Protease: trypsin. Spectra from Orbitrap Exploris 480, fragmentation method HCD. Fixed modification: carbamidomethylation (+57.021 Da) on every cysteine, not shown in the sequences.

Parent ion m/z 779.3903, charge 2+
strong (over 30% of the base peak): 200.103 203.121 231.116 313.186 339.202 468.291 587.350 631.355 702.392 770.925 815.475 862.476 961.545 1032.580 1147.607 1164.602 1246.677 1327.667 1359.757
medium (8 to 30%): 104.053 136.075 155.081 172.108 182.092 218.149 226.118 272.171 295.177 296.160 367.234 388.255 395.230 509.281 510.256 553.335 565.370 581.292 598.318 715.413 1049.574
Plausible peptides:
1. MVYDSFIAYPVPR (almost certain)
Modifications: none
Error: -2.4 ppm
Explained intensity: 33%
Cleavages seen: 8 of 12
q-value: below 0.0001
Residues the ladder does not order: M1-V2, S5-F6, P10-V11, P12-R13
What each peak is: 104.053 immonium M, 136.075 immonium Y, 203.121 a2, 231.116 b2, 272.171 y2, 468.291 y4, 631.355 y5, 702.392 y6, 815.475 y7, 1049.574 y9, 1164.602 y10, 1327.667 y11
Likely interfering peptide: QAIVDAVFQGAAAVAK (2+), giving 200.103 b2, 218.149 y2, 313.186 b3, 388.255 y4, 587.350 y7, 598.318 b6, 715.413 y8, 862.476 y9, 961.545 y10, 1032.580 y11, 1147.607 y12, 1246.677 y13, 1359.757 y14